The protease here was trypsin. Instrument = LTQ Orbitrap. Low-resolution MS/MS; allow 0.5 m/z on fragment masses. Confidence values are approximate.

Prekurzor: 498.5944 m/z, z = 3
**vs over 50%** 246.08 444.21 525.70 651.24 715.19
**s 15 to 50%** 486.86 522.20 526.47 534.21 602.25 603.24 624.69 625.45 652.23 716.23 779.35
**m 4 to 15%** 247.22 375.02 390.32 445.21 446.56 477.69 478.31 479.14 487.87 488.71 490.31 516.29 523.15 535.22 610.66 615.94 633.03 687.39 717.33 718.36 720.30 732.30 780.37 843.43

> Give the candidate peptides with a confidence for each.
RATDSAIKEFEAR
How sure: 0.99

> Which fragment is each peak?
715.19 b7+ | 525.70 y9++ | 246.08 y2+ | 651.24 y5+ | 444.21 b4+ | 602.25 b6+ | 716.23 b7+ 13C | 522.20 y4+ | 486.86 b9++ | 624.69 b11++ or y11-H2O++ | 779.35 y6+ | 652.23 y5+ 13C | 603.24 b6+ 13C | 390.32 y6++ | 445.21 b4+ 13C | 477.69 b9-H2O++ | 780.37 y6+ 13C | 523.15 y4+ 13C | 843.43 b8+ | 615.94 b11-H2O++ | 375.02 y3+

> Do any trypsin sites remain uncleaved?
Count: 2. Location: after R1 and K8.

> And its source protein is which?
Large ribosomal subunit protein bL9 (rplI, B2UAG7, Ralstonia pickettii), residues 38 to 50.